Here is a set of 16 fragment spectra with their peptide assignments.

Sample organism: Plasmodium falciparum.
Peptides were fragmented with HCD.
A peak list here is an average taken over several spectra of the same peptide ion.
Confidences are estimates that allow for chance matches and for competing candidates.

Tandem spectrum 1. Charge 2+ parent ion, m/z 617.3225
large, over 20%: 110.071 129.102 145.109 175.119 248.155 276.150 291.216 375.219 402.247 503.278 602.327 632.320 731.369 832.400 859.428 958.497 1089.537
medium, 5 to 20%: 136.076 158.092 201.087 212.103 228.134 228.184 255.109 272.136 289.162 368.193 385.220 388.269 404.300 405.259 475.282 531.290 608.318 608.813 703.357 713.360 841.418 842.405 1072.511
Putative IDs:
#1 [+144.1021]-MVQEAELNR [0.99]
Peak identities: {"175.119": "y1", "289.162": "y2", "402.247": "y3", "531.290": "y4", "602.327": "y5", "731.369": "y6", "859.428": "y7", "958.497": "y8", "276.150": "b1", "375.219": "b2", "503.278": "b3", "632.320": "b4", "703.357": "b5", "832.400": "b6", "158.092": "y1-NH3", "272.136": "y2-NH3", "385.220": "y3-NH3", "713.360": "y6-H2O", "841.418": "y7-H2O", "842.405": "y7-NH3", "248.155": "a1", "475.282": "a3", "608.318": "precursor-H2O 2+", "608.813": "precursor-NH3 2+", "201.087": "int. EA", "228.134": "int. VQ", "145.109": "tag ion"}

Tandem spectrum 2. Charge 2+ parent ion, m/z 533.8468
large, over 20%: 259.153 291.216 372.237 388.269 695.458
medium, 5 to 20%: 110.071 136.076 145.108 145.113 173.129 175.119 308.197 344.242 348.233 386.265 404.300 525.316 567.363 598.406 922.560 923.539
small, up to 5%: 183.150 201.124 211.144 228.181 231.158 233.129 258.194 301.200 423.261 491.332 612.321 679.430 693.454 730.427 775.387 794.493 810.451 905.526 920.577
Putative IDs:
#1 [+144.1021]-NIPPIPK[+144.1021] [0.99]
Source protein: Apurinic-apyrimidinic endonuclease 1 (APN1, Q8IE02)
Peak identities: {"291.216": "y1", "388.269": "y2", "598.406": "y4", "695.458": "y5", "348.233": "y5 2+", "259.153": "b1", "372.237": "b2", "679.430": "b5", "231.158": "a1", "344.242": "a2", "183.150": "int. IP-CO", "211.144": "int. IP", "308.197": "int. IPP", "145.108": "tag ion"}

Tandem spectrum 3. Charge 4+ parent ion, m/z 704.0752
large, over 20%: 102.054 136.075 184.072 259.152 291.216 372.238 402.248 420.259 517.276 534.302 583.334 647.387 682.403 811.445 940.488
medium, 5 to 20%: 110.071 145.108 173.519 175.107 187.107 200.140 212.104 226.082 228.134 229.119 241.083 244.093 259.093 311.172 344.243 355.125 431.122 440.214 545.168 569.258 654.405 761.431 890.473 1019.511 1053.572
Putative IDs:
#1 [+144.1021]-NIPNVEEINS[+79.9663]MDDVEENINEK[+144.1021] [0.99]
Peak identities: {"291.216": "y1", "420.259": "y2", "534.302": "y3", "647.387": "y4", "761.431": "y5", "890.473": "y6", "1019.511": "y7", "259.152": "b1", "372.238": "b2", "583.334": "b4", "682.403": "b5", "811.445": "b6", "940.488": "b7", "1053.572": "b8", "402.248": "y2-H2O", "517.276": "y3-NH3", "344.243": "a2", "654.405": "a5", "200.140": "int. IN-CO", "212.104": "int. PN", "226.082": "int. EN-H2O", "228.134": "int. IN", "229.119": "int. VE", "241.083": "int. EE-H2O", "244.093": "int. EN", "259.093": "int. EE", "311.172": "int. PNV", "440.214": "int. PNVE", "569.258": "int. PNVEE", "102.054": "immonium E", "145.108": "tag ion"}

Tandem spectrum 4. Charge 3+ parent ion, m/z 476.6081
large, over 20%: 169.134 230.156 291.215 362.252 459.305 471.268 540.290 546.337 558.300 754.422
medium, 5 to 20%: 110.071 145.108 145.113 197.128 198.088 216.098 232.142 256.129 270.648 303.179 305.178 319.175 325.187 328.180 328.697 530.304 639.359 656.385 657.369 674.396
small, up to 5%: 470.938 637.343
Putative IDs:
#1 [+144.1021]-SAPASPVQSPAK[+144.1021] [0.99]
Peak identities: {"291.215": "y1", "362.252": "y2", "459.305": "y3", "230.156": "y3 2+", "546.337": "y4", "674.396": "y5", "232.142": "b1", "303.179": "b2", "471.268": "b4", "558.300": "b5", "754.422": "b7", "656.385": "y5-H2O", "657.369": "y5-NH3", "328.697": "y5-H2O 2+", "540.290": "b5-H2O", "637.343": "b6-H2O", "530.304": "a5", "470.938": "precursor-NH3 3+", "169.134": "int. PV-CO", "197.128": "int. PV", "198.088": "int. QS-H2O", "216.098": "int. QS", "256.129": "int. PAS", "325.187": "int. PVQ", "145.108": "tag ion"}

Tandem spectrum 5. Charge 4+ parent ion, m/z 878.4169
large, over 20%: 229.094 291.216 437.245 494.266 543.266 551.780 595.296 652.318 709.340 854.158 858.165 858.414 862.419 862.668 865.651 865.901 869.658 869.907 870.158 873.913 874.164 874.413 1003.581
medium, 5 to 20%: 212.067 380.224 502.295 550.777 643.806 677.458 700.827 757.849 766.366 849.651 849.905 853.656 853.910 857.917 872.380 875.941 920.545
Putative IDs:
#1 [+144.1021]-NK[+144.1021]NNNNDSNNNNDNNNNNIM[+15.9949]NENK[+144.1021]K[+144.1021] [0.99]
Peak identities: {"291.216": "y1", "677.458": "y3", "920.545": "y5", "875.941": "y12 2+", "380.224": "b4 2+", "437.245": "b5 2+", "494.266": "b6 2+", "551.780": "b7 2+", "595.296": "b8 2+", "652.318": "b9 2+", "709.340": "b10 2+", "766.366": "b11 2+", "1003.581": "y6-CH4SO", "543.266": "b7-NH3 2+", "643.806": "b9-NH3 2+", "700.827": "b10-NH3 2+", "757.849": "b11-NH3 2+", "872.380": "b13-NH3 2+", "862.419": "precursor-CH4SO 4+", "873.913": "precursor-H2O 4+", "874.164": "precursor-NH3 4+", "229.094": "int. NN", "862.668": "precursor-CH4SO 4+ M+1", "874.413": "precursor-NH3 4+ M+1"}

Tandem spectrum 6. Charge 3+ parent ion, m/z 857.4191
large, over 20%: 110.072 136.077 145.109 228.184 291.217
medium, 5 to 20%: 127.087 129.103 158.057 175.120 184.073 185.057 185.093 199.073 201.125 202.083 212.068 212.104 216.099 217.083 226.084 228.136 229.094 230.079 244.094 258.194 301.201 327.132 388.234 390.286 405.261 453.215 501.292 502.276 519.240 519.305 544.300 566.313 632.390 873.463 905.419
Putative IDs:
#1 [+144.1021]-MQDTTTTMNEVSNNVQINNK[+144.1021] [0.90]
Peak identities: {"291.217": "y1", "405.261": "y2", "519.305": "y3", "632.390": "y4", "519.240": "b3", "388.234": "y2-NH3", "501.292": "y3-H2O", "502.276": "y3-NH3", "905.419": "b7-H2O", "145.109": "tag ion"}

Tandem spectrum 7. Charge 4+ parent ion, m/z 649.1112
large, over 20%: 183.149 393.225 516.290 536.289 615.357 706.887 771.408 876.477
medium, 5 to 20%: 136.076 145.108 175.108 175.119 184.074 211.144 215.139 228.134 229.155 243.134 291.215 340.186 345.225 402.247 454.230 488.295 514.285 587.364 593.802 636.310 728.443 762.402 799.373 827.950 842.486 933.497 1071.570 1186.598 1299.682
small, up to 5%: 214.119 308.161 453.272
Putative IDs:
#1 [+144.1021]-SLGNVINPLEIIDK[+144.1021]YGADAFR [0.99]
Peak identities: {"175.119": "y1", "393.225": "y3", "636.310": "y6", "799.373": "y7", "1071.570": "y8", "536.289": "y8 2+", "1186.598": "y9", "593.802": "y9 2+", "1299.682": "y10", "706.887": "y11 2+", "771.408": "y12 2+", "827.950": "y13 2+", "876.477": "y14 2+", "933.497": "y15 2+", "345.225": "b2", "402.247": "b3", "516.290": "b4", "615.357": "b5", "728.443": "b6", "842.486": "b7", "762.402": "y12-H2O 2+", "488.295": "a4", "587.364": "a5", "183.149": "int. PL-CO", "211.144": "int. PL", "214.119": "int. NV", "215.139": "int. LE-CO", "228.134": "int. IN", "243.134": "int. LE", "340.186": "int. PLE", "453.272": "int. PLEI", "454.230": "int. NPLE", "136.076": "immonium Y", "145.108": "tag ion"}

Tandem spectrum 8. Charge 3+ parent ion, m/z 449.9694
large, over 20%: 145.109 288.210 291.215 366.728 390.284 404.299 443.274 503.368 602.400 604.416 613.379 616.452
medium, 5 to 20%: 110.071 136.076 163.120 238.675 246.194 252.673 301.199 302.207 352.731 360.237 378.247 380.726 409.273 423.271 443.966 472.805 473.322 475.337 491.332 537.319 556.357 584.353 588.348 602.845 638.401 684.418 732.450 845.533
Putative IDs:
#1 [+144.1021]-SK[+144.1021]VEIVLK[+144.1021] [0.99]
Peak identities: {"291.215": "y1", "404.299": "y2", "503.368": "y3", "616.452": "y4", "252.673": "b2 2+", "302.207": "b3 2+", "732.450": "b4", "366.728": "b4 2+", "845.533": "b5", "423.271": "b5 2+", "472.805": "b6 2+", "443.966": "precursor-H2O 3+", "145.109": "tag ion"}

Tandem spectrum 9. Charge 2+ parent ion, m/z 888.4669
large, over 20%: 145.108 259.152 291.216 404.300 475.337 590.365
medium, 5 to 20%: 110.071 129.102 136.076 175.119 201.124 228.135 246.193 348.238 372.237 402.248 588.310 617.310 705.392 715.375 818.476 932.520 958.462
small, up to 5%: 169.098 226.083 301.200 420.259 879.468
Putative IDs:
#1 [+144.1021]-NIDEVENLDDALK[+144.1021] [0.99]
Peak identities: {"291.216": "y1", "404.300": "y2", "475.337": "y3", "590.365": "y4", "705.392": "y5", "818.476": "y6", "932.520": "y7", "259.152": "b1", "372.237": "b2", "715.375": "b5", "958.462": "b7", "879.468": "precursor-H2O 2+", "228.135": "int. NL", "145.108": "tag ion"}

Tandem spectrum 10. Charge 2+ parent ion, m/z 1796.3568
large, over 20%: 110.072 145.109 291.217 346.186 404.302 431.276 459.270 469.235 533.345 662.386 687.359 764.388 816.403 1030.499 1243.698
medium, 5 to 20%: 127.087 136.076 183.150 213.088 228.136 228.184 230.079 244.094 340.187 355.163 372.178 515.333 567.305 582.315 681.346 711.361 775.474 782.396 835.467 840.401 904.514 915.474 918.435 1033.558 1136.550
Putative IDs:
#1 [+144.1021]-SNIGGNEVDADENSFNPDTEVPIEEIEEIK[+144.1021] [0.90]
Source protein: Subtilisin-like protease 1 (SUB1, Q8I0V0)
Peak identities: {"291.217": "y1", "404.302": "y2", "533.345": "y3", "662.386": "y4", "775.474": "y5", "904.514": "y6", "1033.558": "y7", "1243.698": "y9", "346.186": "b2", "459.270": "b3", "687.359": "b6", "816.403": "b7", "915.474": "b8", "1030.499": "b9", "515.333": "y3-H2O", "431.276": "a3", "213.088": "int. PD", "228.136": "int. NI", "244.094": "int. NE", "340.187": "int. PIE", "372.178": "int. IEE", "469.235": "int. PIEE", "582.315": "int. PIEEI", "711.361": "int. PIEEIE", "145.109": "tag ion"}

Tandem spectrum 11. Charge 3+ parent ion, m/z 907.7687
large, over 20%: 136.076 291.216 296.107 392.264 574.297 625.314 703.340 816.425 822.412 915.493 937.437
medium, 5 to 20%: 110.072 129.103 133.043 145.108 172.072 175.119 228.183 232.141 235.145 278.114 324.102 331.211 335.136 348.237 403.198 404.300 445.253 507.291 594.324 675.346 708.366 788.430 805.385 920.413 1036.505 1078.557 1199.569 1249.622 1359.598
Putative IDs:
#1 [+144.1021]-SVNEEIVYNGIC[+57.0215]YVDNNSDTK[+144.1021] [0.99]
Peak identities: {"291.216": "y1", "392.264": "y2", "507.291": "y3", "594.324": "y4", "708.366": "y5", "822.412": "y6", "937.437": "y7", "1036.505": "y8", "1199.569": "y9", "1359.598": "y10", "232.141": "b1", "331.211": "b2", "445.253": "b3", "574.297": "b4", "703.340": "b5", "816.425": "b6", "915.493": "b7", "1078.557": "b8", "1249.622": "b10", "805.385": "y6-NH3", "403.198": "y6-NH3 2+", "920.413": "y7-NH3", "675.346": "a5", "788.430": "a6", "172.072": "int. NG", "278.114": "int. YN", "296.107": "int. C[+57.0215]Y-CO", "324.102": "int. C[+57.0215]Y", "335.136": "int. YNG", "133.043": "immonium C(cam)", "136.076": "immonium Y", "145.108": "tag ion"}

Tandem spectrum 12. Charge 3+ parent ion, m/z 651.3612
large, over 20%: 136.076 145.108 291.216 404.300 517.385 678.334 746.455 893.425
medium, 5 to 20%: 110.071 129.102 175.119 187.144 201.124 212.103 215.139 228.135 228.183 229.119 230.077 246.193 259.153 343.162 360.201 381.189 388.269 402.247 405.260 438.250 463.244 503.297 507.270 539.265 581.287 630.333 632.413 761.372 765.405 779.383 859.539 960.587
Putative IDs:
#1 [+144.1021]-NTFGNTNVTLNDLLK[+144.1021] [0.99]
Peak identities: {"291.216": "y1", "404.300": "y2", "517.385": "y3", "632.413": "y4", "746.455": "y5", "859.539": "y6", "960.587": "y7", "259.153": "b1", "360.201": "b2", "507.270": "b3", "678.334": "b5", "779.383": "b6", "893.425": "b7", "761.372": "b6-H2O", "187.144": "int. TL-CO", "201.124": "int. VT", "215.139": "int. TL", "228.135": "int. LN", "229.119": "int. DL", "230.077": "int. ND", "343.162": "int. LND", "145.108": "tag ion"}

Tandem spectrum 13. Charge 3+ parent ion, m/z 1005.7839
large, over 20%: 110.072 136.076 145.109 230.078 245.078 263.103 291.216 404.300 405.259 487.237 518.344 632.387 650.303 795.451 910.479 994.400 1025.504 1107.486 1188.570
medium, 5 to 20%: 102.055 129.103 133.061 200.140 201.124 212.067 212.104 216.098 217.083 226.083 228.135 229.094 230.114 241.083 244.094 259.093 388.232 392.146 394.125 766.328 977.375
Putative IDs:
#1 [+144.1021]-NNNYDNDIFDEESIYDDYNINK[+144.1021] [0.99]
Peak identities: {"291.216": "y1", "405.259": "y2", "518.344": "y3", "632.387": "y4", "795.451": "y5", "910.479": "y6", "1025.504": "y7", "1188.570": "y8", "487.237": "b3", "650.303": "b4", "994.400": "b7", "1107.486": "b8", "388.232": "y2-NH3", "977.375": "b7-NH3", "200.140": "int. NI-CO", "201.124": "int. SI", "217.083": "int. ES", "228.135": "int. NI", "229.094": "int. NN", "230.078": "int. DN", "241.083": "int. EE-H2O", "245.078": "int. DE", "259.093": "int. EE", "263.103": "int. FD", "392.146": "int. FDE", "394.125": "int. YDD", "102.055": "immonium E", "136.076": "immonium Y", "145.109": "tag ion"}

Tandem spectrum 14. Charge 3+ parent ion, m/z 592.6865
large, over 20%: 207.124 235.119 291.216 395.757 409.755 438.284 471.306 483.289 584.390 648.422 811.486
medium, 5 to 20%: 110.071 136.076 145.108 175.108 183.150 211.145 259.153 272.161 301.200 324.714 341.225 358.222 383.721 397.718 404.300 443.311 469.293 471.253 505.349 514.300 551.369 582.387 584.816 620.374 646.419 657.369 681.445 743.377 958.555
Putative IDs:
#1 [+144.1021]-NVLIPHFYPLFK[+144.1021] [0.99]
Peak identities: {"291.216": "y1", "438.284": "y2", "551.369": "y3", "648.422": "y4", "324.714": "y4 2+", "811.486": "y5", "958.555": "y6", "259.153": "b1", "358.222": "b2", "471.306": "b3", "584.390": "b4", "681.445": "b5", "409.755": "b6 2+", "483.289": "b7 2+", "443.311": "a3", "183.150": "int. IP-CO", "207.124": "int. PH-CO", "211.145": "int. IP", "235.119": "int. PH", "110.071": "immonium H", "136.076": "immonium Y", "145.108": "tag ion"}

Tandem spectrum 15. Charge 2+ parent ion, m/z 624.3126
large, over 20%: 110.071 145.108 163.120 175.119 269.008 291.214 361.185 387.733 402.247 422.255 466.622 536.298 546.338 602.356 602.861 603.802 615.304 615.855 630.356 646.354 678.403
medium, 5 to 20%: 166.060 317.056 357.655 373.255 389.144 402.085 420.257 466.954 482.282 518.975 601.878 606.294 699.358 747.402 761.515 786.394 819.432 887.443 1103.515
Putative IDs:
#1 [+144.1021]-TDTSYNMK[+144.1021] [0.99]
Peak identities: {"291.214": "y1", "422.255": "y2", "536.298": "y3", "699.358": "y4", "786.394": "y5", "887.443": "y6", "361.185": "b2", "615.304": "precursor-H2O 2+", "145.108": "tag ion"}

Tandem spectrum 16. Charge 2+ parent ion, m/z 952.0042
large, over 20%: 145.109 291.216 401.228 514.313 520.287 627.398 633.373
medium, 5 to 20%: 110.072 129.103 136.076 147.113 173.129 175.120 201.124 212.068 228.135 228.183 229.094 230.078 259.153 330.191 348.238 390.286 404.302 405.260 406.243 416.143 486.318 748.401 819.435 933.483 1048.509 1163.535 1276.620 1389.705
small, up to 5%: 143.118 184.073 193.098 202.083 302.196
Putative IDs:
#1 [+144.1021]-NAAIILDDNADINDK[+144.1021] [0.99]
Peak identities: {"291.216": "y1", "406.243": "y2", "520.287": "y3", "633.373": "y4", "748.401": "y5", "819.435": "y6", "933.483": "y7", "1048.509": "y8", "1163.535": "y9", "1276.620": "y10", "1389.705": "y11", "259.153": "b1", "330.191": "b2", "401.228": "b3", "514.313": "b4", "627.398": "b5", "302.196": "a2", "486.318": "a4", "202.083": "int. DN-CO", "228.135": "int. IN", "230.078": "int. DN", "416.143": "int. DDNA", "145.109": "tag ion"}